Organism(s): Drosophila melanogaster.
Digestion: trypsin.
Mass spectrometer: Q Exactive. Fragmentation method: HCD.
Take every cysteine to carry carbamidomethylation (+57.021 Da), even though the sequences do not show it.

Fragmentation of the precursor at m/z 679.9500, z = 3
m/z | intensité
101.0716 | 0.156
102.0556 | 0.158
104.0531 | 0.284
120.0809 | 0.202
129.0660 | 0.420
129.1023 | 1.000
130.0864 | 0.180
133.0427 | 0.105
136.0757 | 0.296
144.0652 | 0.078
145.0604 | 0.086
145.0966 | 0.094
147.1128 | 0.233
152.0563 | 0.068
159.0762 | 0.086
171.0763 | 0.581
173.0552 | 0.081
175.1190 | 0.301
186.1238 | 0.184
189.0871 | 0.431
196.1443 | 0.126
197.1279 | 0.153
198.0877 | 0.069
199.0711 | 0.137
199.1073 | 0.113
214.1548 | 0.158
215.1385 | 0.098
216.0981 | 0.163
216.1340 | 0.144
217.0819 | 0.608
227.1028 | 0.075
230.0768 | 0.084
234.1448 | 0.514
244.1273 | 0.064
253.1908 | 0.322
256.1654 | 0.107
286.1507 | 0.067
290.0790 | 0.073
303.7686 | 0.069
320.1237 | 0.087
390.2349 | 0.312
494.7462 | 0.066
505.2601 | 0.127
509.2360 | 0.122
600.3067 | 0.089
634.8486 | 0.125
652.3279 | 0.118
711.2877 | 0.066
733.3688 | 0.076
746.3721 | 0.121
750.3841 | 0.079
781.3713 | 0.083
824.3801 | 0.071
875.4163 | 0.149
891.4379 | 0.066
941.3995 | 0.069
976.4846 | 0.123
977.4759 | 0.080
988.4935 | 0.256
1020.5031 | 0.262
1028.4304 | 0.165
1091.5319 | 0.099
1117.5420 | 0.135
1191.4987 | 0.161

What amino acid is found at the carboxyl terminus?
Lysine (K).

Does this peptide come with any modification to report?
No modification to report.

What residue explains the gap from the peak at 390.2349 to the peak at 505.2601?
Spacing 115.0252 -> aspartate (D), residue mass 115.0269.

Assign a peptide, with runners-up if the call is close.
TDTNDDGKYSCEFDGVSK
Probability correct: 99%

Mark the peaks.
mz,ion
102.0556,imm E
120.0809,imm F
129.1023,y1-H2O
130.0864,y1-NH3
133.0427,imm C(cam)
136.0757,imm Y
147.1128,y1
189.0871,a2
199.0711,b2-H2O
216.1340,y2-H2O
217.0819,b2
234.1448,y2
244.1273,y5-H2O++
320.1237,internal FDG
390.2349,y4
505.2601,y5
652.3279,y6
781.3713,y7
941.3995,y8
1028.4304,y9
1191.4987,y10

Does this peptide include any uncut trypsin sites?
Yes: after K8 (1 in all).

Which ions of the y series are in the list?
y1, y2, y4, y5, y6, y7, y8, y9 and y10.